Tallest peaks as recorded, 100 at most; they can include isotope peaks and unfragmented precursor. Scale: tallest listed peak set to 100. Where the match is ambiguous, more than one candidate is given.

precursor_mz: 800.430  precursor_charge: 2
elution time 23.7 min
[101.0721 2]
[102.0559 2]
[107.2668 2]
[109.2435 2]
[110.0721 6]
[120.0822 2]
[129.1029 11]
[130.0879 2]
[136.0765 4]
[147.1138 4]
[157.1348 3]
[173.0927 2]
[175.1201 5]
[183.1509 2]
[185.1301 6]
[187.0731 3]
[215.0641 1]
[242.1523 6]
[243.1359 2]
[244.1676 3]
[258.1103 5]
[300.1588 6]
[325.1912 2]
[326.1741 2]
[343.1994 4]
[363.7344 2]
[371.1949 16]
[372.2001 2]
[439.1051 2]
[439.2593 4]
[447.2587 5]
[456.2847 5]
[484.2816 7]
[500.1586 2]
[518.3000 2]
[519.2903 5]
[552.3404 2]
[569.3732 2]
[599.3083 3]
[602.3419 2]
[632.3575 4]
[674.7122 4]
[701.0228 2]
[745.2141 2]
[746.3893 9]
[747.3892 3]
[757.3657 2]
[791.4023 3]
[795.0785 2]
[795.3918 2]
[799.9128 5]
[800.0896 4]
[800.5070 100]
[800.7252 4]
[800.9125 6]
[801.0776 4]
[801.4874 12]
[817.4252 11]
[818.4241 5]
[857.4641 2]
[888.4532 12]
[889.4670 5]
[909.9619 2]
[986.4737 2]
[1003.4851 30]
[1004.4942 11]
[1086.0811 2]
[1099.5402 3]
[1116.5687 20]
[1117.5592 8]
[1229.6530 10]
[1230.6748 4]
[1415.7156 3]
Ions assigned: 147.11 y1 +K, 447.26 y5, 518.30 y6 +A, 746.39 y8 +NN, 817.43 y9 +A, 888.45 y10 +A, 1003.49 y11 +D, 1116.57 y12 +L, 1229.65 y13 +L, 1415.72 y15 +GE, 185.13 b2 +LA, 242.15 b3 +G, 371.19 b4 +E, 484.28 b5 +L, 129.10 y1-H2O, 130.09 y1-NH3, 986.47 y11-NH3, 1099.54 y12-NH3, 157.13 a2, 343.20 a4, 456.28 a5, 187.07 GE internal, 243.14 EL internal, 258.11 AGE internal, 300.16 GEL internal, 102.06 immonium E, 372.20 b4 13C, 747.39 y8 13C, 818.42 y9 13C, 1004.49 y11 13C
Likeliest peptide: LAGELLDAANNAGGSVK (confident)
PTMs: none | Bonds covered: 11 of 16 | Organism: Acididesulfobacillus acetoxydans

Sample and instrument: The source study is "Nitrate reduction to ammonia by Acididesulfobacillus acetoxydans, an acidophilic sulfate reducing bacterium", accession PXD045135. Sample: Acididesulfobacillus acetoxydans. Recorded for this sample: strain: DSM 29876; material: cells; medium: anoxic basal medium with glycerol and yeast extract; time: mid-exponential phase; treatment: nitrate as electron acceptor (20 mM nitrate). Digestion protease: trypsin. Acquisition details: instrument Orbitrap Exploris 480, fragmentation HCD.